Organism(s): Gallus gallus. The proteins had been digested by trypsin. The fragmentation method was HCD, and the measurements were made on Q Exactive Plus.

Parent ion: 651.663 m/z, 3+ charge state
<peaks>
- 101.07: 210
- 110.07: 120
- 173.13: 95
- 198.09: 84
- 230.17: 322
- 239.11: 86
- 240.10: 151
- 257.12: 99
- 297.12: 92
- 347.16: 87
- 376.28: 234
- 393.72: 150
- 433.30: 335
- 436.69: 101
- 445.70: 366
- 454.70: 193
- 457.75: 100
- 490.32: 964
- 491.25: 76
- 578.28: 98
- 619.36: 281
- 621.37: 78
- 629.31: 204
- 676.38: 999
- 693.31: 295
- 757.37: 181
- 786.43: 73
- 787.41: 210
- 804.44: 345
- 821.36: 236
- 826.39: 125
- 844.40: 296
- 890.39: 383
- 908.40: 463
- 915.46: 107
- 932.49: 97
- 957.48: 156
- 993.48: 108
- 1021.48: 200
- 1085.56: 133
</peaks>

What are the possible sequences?
(tmt)-M(ox)GGSDQSLQQGEGGK(tmt)
Conf.: secure
Next best: nothing close

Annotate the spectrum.
imm Q = 101.07, whole tag = 230.17, internal QQ = 257.12, y1 = 376.28, y6-H2O²⁺ = 393.72, y2 = 433.30, y7-H2O²⁺ = 457.75, y3 = 490.32, b3 = 491.25, b4 = 578.28, y4 = 619.36, y5 = 676.38, b5 = 693.31, b6-CH4SO = 757.37, y6-H2O = 786.43, y6-NH3 = 787.41, y6 = 804.44, b6 = 821.36, b7-CH4SO = 844.40, b7-H2O = 890.39, b7 = 908.40, y7-NH3 = 915.46, y7 = 932.49, b8-CH4SO = 957.48, a8 = 993.48, b8 = 1021.48

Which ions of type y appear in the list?
y1, y2, y3, y4, y5, y6 and y7.